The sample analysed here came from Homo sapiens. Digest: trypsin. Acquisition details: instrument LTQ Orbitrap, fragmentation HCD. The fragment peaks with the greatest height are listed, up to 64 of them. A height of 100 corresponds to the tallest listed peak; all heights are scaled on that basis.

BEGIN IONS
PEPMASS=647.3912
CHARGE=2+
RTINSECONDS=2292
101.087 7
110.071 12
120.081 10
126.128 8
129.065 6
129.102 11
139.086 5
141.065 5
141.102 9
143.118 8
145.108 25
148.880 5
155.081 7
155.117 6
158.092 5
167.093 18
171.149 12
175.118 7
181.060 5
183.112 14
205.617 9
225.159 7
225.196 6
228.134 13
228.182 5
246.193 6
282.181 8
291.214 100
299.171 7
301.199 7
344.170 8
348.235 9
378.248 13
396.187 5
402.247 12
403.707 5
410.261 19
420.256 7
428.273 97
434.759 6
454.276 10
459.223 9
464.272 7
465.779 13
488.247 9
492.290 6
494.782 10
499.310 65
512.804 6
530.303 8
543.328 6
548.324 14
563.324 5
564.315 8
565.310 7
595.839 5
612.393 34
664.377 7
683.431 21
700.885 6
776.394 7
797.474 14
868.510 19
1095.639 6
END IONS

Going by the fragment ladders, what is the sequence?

With m/z 647.3912 and charge 2+, the precursor has a neutral mass of 1292.768 Da.

The y ladder begins at 19.018 (water plus a proton) and is read from the C-terminus:
y1 291.214: +272.196 = K(+144.10)
y2 428.273: +137.059 = H
y3 499.310: +71.037 = A
y4 612.393: +113.083 = L/I
y5 683.431: +71.038 = A
y6 797.474: +114.043 = N
y7 868.510: +71.036 = A
y 1095.639: +227.129 = a gap, perhaps A + R, or L/I + N, or Q + V
Between the last y ion and the whole peptide (MH+): 198.14 = possibly V + V

These singly charged ions give only part of the sequence: [198.14 Da][227.129 Da]ANALAHK[iTRAQ4plex]. Any L could be I.

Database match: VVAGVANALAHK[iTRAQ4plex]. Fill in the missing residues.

- VV: calculated 198.137, observed 198.14
- AGV: calculated 227.127, observed 227.129
Peptide mass: 1292.769 Da (calculated).

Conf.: almost certain
Peak assignments: 291.214 [y1+] | 428.273 [y2+] | 499.310 [y3+] | 612.393 [y4+] | 145.108 [cleaved tag] | 683.431 [y5+] | 410.261 [y2-H2O+] | 868.510 [y7+] | 548.324 [y10++] | 797.474 [y6+] | 228.134 [int(VAG)] | 171.149 [a2+] | 110.071 [Imm-H] | 299.171 [int(NAL)] | 664.377 [b8-H2O+] | 512.804 [y9++] | 434.759 [y7++] | 1095.639 [y10+] | 129.065 [int(AG)]